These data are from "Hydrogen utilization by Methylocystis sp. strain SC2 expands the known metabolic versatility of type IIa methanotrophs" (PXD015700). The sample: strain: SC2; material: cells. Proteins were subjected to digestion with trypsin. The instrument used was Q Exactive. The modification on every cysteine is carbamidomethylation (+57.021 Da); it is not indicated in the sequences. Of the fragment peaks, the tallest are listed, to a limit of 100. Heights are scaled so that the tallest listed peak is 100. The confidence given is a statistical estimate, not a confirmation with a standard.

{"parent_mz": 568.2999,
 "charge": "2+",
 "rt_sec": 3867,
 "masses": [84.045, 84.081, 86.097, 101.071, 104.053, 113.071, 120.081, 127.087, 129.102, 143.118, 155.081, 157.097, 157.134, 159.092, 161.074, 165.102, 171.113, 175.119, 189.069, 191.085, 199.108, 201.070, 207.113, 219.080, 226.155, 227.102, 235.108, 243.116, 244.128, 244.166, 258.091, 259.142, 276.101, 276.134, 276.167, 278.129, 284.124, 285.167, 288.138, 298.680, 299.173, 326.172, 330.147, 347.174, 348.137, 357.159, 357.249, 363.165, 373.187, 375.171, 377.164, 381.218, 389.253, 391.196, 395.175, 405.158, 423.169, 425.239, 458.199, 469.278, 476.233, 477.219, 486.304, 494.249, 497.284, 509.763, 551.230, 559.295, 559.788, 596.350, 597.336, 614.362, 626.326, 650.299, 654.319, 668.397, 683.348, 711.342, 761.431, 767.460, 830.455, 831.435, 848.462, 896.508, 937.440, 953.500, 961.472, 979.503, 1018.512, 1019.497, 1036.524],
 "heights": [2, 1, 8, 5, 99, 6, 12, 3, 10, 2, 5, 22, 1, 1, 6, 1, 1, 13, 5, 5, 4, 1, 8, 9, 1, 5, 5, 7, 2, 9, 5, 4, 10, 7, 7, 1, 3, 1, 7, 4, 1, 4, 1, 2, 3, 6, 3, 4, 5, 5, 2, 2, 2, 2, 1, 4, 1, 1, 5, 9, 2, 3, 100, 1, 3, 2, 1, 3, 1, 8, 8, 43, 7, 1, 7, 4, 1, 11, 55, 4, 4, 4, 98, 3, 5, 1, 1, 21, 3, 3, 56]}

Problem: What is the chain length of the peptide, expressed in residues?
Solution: The peptide is 10 residues long.

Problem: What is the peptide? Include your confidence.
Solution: {"VGMSFQPLTR": "99%"}

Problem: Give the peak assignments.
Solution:
- y4, 486.304
- imm M, 104.053
- y7, 848.462
- y9, 1036.524
- y6, 761.431
- y5, 614.362
- b2, 157.097
- y8, 979.503
- y1, 175.119
- imm F, 120.081
- a2, 129.102
- GMS internal, 276.101
- MS internal, 219.080
- y4-NH3, 469.278
- y5-H2O, 596.350
- y5-NH3, 597.336
- SF-CO internal, 207.113
- imm L/I, 86.097
- FQ internal, 276.134
- b3, 288.138
- y2, 276.167
- GM-CO internal, 161.074
- b4-H2O, 357.159
- MS-CO internal, 191.085
- b4, 375.171
- GM internal, 189.069
- FQP internal, 373.187
- SF internal, 235.108
- GMS-H2O internal, 258.091
- imm Q, 101.071
- y7-NH3, 831.435
- SFQ internal, 363.165
- y7-H2O, 830.455
- y2-NH3, 259.142
- y5-H2O 2+, 298.680
- y9-NH3, 1019.497
- precursor-H2O 2+, 559.295
- y9-H2O, 1018.512
- y3, 389.253
- y9-H2O 2+, 509.763
- y6 2+, 381.218
- a4, 347.174
- imm Q-NH3, 84.045
- MS-H2O internal, 201.070
- y5-NH3 2+, 299.173
- GMSF internal, 423.169
- b6, 650.299
- precursor-NH3 2+, 559.788

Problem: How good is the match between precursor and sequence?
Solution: Expected m/z 568.3001; deviation -0.3 ppm.